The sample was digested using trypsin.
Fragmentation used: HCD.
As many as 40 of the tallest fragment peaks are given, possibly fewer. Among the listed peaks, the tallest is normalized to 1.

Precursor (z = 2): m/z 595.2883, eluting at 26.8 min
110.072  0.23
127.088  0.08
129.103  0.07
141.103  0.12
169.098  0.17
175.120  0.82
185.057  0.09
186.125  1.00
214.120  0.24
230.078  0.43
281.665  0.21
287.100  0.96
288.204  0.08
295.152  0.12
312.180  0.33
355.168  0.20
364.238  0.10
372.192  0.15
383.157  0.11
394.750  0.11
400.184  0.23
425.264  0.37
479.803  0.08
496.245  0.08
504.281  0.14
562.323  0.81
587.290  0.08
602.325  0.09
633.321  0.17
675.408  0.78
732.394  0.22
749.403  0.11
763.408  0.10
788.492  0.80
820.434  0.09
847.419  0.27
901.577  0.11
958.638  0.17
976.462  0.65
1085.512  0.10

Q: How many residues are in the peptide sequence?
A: 10 residues long.

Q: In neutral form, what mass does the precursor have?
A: 1188.562 Da, which is the difference m/z − 1.00728 multiplied by 2.

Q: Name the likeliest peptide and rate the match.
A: NVEDVETIDR
Probability: 99%

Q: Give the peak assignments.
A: 175.120 (y1), 504.281 (y4), 633.321 (y5), 732.394 (y6), 847.419 (y7), 976.462 (y8), 214.120 (b2), 186.125 (a2)

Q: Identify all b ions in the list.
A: b2.

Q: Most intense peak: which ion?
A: The signal at m/z 186.125 corresponds to a2, namely the first 2 residues (NV), charge 1+, minus CO.